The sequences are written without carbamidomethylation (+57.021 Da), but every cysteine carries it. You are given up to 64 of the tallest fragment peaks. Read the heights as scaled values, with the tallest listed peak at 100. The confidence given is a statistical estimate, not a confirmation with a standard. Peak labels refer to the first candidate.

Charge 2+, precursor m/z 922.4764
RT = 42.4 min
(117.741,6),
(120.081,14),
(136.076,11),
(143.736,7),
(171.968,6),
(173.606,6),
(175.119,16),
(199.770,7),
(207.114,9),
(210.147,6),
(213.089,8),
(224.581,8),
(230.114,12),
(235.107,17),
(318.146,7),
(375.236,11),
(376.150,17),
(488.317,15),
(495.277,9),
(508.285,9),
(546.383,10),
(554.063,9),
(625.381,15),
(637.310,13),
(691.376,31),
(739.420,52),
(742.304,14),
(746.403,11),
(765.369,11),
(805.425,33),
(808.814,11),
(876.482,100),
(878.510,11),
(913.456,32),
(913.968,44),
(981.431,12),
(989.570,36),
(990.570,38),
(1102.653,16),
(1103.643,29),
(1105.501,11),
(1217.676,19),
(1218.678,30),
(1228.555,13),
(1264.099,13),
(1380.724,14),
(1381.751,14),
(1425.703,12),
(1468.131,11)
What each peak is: 120.081 [imm. F], 136.076 [imm. Y], 175.119 [y1], 207.114 [a2], 230.114 [internal TQ], 235.107 [b2], 318.146 [b3-18], 375.236 [y3], 488.317 [y4], 495.277 [y8^2], 625.381 [y5], 739.420 [y6], 742.304 [b6], 746.403 [y12-17^2], 805.425 [y13^2], 876.482 [y7], 913.456 [prec-18^2], 913.968 [prec-17^2], 989.570 [y8], 990.570 [y8 isotope], 1102.653 [y9], 1217.676 [y10], 1380.724 [y11]
Match: FSTQYDLLHNHLTVR, 99%
Molecular formula: C83H126N24O24; Theoretical neutral mass: 1842.9377 Da; Error: +0.3 ppm; Intensity explained: 63%; Bonds covered: 11 of 14; From protein: Synaptotagmin-17 (SYT17, Q9BSW7); Residues: 190-204; Organism: Homo sapiens; Order taken from the database: F1-S2, T3-Q4, T13-V14

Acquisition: Sample organism: Homo sapiens. Fragmentation mode: HCD.